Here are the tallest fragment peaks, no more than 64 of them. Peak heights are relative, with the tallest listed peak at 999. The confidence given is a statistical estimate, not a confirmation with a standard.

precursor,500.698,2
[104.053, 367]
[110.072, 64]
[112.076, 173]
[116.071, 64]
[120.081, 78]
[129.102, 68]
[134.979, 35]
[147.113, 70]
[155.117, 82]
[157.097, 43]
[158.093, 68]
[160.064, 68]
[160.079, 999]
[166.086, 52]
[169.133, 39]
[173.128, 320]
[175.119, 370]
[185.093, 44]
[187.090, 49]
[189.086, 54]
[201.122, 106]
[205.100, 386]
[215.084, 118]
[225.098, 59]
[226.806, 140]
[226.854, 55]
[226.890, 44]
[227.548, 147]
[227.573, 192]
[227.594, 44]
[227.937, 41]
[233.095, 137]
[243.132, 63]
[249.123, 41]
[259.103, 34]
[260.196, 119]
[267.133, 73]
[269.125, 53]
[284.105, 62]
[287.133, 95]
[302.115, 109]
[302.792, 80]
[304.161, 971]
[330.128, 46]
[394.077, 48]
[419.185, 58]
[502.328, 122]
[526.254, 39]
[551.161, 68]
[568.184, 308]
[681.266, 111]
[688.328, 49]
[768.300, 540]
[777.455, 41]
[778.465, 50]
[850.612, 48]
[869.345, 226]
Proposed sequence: MTSIC[Methylthio]DER, probability 99%
Molecular formula: C37H65N11O15S3
Share of listed intensity explained: 55%
Backbone bonds with an ion: 7 of 7
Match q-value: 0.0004
From protein: ATP-citrate synthase (ACLY, P53396)
Position in protein: 841-848
Taxon: Homo sapiens
Neutral mass: 999.381 Da
Annotated peaks: {"104.053": "imm M", "158.093": "y1-17", "173.128": "int(SI-28)", "175.119": "y1", "189.086": "int(TS)", "201.122": "int(SI)", "205.100": "a2", "215.084": "b2-18", "233.095": "b2", "287.133": "y2-17", "302.115": "b3-18", "304.161": "y2", "419.185": "y3", "551.161": "y4-17", "568.184": "y4", "681.266": "y5", "768.300": "y6", "869.345": "y7"}

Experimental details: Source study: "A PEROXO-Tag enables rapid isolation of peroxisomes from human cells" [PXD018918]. Sample origin: Homo sapiens. Sample conditions: strain: HEK293T; material: whole-cell lysate; extract: none (whole-cell digest); pool: Control-PEROXO and HA-PEROXO cells combined, high pH fractionated. enzyme=trypsin. Source instrument: Q Exactive HF-X.